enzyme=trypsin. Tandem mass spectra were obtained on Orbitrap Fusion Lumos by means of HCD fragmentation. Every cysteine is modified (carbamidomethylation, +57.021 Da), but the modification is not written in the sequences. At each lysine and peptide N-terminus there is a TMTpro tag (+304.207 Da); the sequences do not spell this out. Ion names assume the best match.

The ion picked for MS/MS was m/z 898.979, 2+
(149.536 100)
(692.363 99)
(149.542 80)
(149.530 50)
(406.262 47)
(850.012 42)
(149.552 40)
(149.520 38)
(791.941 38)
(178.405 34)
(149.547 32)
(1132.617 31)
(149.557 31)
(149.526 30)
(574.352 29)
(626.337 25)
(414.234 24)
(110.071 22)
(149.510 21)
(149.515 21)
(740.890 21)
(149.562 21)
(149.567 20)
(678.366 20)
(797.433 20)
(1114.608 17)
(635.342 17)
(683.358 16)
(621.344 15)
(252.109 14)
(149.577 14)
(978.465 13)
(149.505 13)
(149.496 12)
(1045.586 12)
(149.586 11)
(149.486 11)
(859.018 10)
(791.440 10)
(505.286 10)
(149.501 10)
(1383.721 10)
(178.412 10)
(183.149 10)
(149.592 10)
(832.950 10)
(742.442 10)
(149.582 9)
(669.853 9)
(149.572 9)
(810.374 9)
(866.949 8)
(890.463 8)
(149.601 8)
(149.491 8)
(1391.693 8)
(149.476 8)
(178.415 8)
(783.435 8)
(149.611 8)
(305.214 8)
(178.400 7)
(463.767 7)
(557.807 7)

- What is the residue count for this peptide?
  15 residues.

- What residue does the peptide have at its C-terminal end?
  N = asparagine.

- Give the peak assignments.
  414.23 y4, 1391.69 y14, 406.26 b1, 574.35 b3, 742.44 b5, 1045.59 b8, 1132.62 b9, 635.34 b10 2+, 1383.72 b11, 692.36 b11 2+, 740.89 b12 2+, 797.43 b13 2+, 832.95 b14 2+, 1114.61 b9-H2O, 626.34 b10-H2O 2+, 683.36 b11-H2O 2+, 890.46 precursor-NH3 2+, 110.07 imm H, 305.21 tag ion

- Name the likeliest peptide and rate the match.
  #1 TPAPATTTSHNPLAN (99%)

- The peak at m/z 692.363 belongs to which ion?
  Identity of m/z 692.363: b11 2+ - the first 11 residues (TPAPATTTSHN), charge 2+.

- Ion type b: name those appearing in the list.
  b1, b3, b5, b8, b9, b10, b11, b12, b13 and b14.

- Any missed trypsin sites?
  Missed cleavages: none.

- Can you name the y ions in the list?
  y4 and y14.